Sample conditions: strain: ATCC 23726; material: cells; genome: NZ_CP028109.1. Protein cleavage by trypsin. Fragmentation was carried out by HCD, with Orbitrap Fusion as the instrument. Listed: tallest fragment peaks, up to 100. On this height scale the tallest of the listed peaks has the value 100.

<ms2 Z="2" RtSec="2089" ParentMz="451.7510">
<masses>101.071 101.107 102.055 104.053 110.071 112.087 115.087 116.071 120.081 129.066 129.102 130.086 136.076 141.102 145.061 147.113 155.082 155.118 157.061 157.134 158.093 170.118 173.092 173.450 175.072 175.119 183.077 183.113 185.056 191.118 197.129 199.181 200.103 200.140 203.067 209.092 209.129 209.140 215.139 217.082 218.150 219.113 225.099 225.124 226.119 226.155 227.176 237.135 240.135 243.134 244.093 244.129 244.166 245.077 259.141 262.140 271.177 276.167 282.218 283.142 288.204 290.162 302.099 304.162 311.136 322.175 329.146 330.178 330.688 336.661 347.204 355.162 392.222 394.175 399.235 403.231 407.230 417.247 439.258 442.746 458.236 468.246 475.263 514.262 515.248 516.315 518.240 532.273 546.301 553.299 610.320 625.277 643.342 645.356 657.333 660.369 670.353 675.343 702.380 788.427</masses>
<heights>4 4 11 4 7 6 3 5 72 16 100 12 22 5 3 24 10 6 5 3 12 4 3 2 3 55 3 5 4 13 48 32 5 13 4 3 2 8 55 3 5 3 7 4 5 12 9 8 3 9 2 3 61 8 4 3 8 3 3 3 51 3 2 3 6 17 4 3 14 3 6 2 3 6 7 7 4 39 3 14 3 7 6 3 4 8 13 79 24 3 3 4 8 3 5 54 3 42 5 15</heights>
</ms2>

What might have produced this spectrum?
* EIKDELR - secure, 99%

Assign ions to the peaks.
| m/z | ion |
|---|---|
| 532.27 | y4 |
| 175.12 | y1 |
| 215.14 | a2 |
| 660.37 | y5 |
| 288.20 | y2 |
| 417.25 | y3 |
| 322.18 | y5-NH3^2 |
| 330.69 | y5^2 |
| 442.75 | p-H2O^2 |
| 158.09 | y1-NH3 |
| 102.06 | a1 |
| 243.13 | b2 |
| 271.18 | y2-NH3 |
| 643.34 | y5-NH3 |
| 468.25 | b4-H2O |
| 399.24 | y3-H2O |
| 112.09 | imm(R-NH3) |
| 225.12 | b2-H2O |
| 515.25 | y4-NH3 |
| 101.11 | imm(K) |
| 514.26 | y4-H2O |

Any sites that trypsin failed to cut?
Cleavage was missed after K3, for a total of 1.